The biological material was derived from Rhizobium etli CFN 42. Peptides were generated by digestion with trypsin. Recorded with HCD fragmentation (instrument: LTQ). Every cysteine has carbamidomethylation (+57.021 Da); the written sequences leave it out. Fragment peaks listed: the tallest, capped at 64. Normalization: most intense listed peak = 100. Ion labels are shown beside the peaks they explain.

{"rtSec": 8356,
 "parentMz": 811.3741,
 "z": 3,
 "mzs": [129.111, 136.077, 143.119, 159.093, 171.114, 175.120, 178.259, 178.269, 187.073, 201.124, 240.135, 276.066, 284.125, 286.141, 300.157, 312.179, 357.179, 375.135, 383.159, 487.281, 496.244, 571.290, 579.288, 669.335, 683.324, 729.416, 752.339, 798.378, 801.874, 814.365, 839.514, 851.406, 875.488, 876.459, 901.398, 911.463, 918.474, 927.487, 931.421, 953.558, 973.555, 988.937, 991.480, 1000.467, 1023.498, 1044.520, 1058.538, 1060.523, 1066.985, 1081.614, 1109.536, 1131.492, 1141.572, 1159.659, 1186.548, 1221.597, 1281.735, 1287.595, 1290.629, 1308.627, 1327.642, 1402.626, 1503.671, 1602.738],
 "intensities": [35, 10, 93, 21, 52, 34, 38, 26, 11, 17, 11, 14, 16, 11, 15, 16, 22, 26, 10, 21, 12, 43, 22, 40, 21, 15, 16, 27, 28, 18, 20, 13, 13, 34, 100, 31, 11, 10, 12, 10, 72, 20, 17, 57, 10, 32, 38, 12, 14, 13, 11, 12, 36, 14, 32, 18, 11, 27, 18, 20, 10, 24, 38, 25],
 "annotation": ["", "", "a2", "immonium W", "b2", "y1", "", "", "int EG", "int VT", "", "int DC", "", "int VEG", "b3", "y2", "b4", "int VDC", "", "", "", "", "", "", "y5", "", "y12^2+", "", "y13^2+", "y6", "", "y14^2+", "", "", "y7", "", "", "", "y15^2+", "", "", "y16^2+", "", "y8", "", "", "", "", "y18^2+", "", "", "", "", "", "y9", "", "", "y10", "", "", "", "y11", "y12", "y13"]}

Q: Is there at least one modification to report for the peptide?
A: No, there is none to report.

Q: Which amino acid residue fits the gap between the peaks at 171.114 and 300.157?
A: A difference of 129.043 is observed; it matches glutamate (E), residue mass 129.043.

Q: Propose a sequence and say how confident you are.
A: AVEGVDCVVTDTWVSMNQEHR [0.99]

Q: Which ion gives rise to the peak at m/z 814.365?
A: The ion at m/z 814.365 is y6, corresponding to the last 6 residues (MNQEHR), charge 1+.

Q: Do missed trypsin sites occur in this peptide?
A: Zero missed sites.

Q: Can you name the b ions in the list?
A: b2, b3 and b4.